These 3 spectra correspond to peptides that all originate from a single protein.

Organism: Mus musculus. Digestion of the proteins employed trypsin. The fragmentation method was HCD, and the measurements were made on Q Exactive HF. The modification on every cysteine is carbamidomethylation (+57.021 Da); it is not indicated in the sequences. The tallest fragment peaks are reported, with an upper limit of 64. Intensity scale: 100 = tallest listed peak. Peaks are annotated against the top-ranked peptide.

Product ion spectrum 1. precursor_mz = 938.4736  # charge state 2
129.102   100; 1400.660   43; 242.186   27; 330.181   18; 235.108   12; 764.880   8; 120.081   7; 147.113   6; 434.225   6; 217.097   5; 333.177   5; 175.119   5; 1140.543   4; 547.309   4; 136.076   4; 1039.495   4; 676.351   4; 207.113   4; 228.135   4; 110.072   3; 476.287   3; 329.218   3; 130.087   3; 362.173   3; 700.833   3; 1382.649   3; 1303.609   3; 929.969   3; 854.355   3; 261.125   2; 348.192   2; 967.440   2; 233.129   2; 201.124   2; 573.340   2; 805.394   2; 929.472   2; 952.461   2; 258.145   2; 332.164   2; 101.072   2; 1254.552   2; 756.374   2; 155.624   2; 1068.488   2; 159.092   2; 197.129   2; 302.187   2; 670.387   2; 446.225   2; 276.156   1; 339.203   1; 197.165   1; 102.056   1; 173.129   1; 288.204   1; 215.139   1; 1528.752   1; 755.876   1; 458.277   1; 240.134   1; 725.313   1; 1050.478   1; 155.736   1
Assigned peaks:
147.113: y1
276.156: y2
333.177: y3
434.225: y4
547.309: y5
676.351: y6
805.394: y7
952.461: y8
1039.495: y9
1140.543: y10
1303.609: y11
1400.660: y12
700.833: y12++
1528.752: y13
764.880: y13++
235.108: b2
348.192: b3
476.287: b4
573.340: b5
129.102: y1-H2O
130.087: y1-NH3
258.145: y2-H2O
1382.649: y12-H2O
755.876: y13-H2O++
756.374: y13-NH3++
217.097: b2-H2O
330.181: b3-H2O
458.277: b4-H2O
207.113: a2
929.472: prec-H2O++
173.129: int SL-CO
197.129: int LT-H2O
201.124: int SL
215.139: int LT
233.129: int PY-CO
242.186: int LK
261.125: int PY
329.218: int SLK
362.173: int PYT
725.313: int PYTSFE
102.056: imm(E)
120.081: imm(F)
136.076: imm(Y)
929.969: prec-H2O++ isotope
Possible identities: {"FSLKPYTSFEELTGEK": "firm, 99%"}

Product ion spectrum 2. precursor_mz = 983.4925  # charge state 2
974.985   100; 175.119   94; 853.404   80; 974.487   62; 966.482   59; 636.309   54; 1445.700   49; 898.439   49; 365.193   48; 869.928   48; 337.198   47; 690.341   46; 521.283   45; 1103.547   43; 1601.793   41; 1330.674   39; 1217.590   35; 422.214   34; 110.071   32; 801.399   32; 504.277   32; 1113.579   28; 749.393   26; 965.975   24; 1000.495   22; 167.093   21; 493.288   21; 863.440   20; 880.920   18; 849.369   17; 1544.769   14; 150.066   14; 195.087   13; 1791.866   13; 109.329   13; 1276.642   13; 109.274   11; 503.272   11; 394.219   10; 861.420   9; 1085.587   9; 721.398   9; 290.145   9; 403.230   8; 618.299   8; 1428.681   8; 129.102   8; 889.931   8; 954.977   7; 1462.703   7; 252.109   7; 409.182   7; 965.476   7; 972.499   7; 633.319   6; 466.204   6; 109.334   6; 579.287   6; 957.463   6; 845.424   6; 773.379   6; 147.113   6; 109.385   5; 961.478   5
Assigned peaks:
175.119: y1
290.145: y2
403.230: y3
504.277: y4
633.319: y5
690.341: y6
853.404: y7
966.482: y8
1103.547: y9
1217.590: y10
1330.674: y11
1445.700: y12
1544.769: y13
1601.793: y14
801.399: y14++
869.928: y15++
898.439: y16++
954.977: y17++
365.193: b4
422.214: b5
521.283: b6
636.309: b7
749.393: b8
863.440: b9
1000.495: b10
1113.579: b11
1276.642: b12
1462.703: b14
1791.866: b17
1428.681: y12-NH3
861.420: y15-NH3++
889.931: y16-NH3++
503.272: b6-H2O
618.299: b7-H2O
845.424: b9-H2O
773.379: b15-H2O++
337.198: a4
394.219: a5
493.288: a6
721.398: a8
972.499: a10
1085.587: a11
974.487: prec-H2O++
974.985: prec-NH3++
167.093: int GH-CO
195.087: int GH
252.109: int NH
409.182: int HGVD
110.071: imm(H)
Possible identities: {"GLGHGVDLNHIYGETLDR": "firm, 99%"}

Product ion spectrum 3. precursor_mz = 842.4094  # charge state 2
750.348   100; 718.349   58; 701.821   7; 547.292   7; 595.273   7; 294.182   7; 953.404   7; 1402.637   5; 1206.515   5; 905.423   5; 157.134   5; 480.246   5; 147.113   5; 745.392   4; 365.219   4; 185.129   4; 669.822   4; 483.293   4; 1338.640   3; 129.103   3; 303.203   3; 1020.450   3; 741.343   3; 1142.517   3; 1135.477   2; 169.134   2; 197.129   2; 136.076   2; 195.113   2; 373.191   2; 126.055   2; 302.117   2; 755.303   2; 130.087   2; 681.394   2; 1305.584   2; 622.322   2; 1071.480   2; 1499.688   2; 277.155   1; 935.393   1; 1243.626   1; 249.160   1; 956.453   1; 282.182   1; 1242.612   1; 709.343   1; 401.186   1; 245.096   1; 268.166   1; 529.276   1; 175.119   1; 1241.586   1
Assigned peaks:
147.113: y1
303.203: y3
547.292: y5
745.392: y7
905.423: y8
1020.450: y9
1135.477: y10
1206.515: y11
1305.584: y12
1402.637: y13
701.821: y13++
1499.688: y14
750.348: y14++
185.129: b2
282.182: b3
129.103: y1-H2O
130.087: y1-NH3
483.293: y5-CH4SO
681.394: y7-CH4SO
956.453: y9-CH4SO
1071.480: y10-CH4SO
1142.517: y11-CH4SO
1241.586: y12-CH4SO
1338.640: y13-CH4SO
669.822: y13-CH4SO++
718.349: y14-CH4SO++
741.343: y14-H2O++
157.134: a2
169.134: int PV-CO
195.113: int PP
197.129: int PV
245.096: int PM[Oxidation]
268.166: int PVA
294.182: int PPV
302.117: int PM[Oxidation]G
365.219: int PPVA
401.186: int PM[Oxidation]GV
480.246: int PPVAD
595.273: int PPVADD
Possible identities: {"ALPPVADDCPTPM[Oxidation]GVK": "firm, 99%"}

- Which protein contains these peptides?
  Prostaglandin G/H synthase 2 (Ptgs2, Q05769).

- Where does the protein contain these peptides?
  ALPPVADDCPTPMGVK (137-152), GLGHGVDLNHIYGETLDR (209-226), FSLKPYTSFEELTGEK (456-471).

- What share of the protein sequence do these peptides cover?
  Sequence coverage: 50/604 residues, 8%.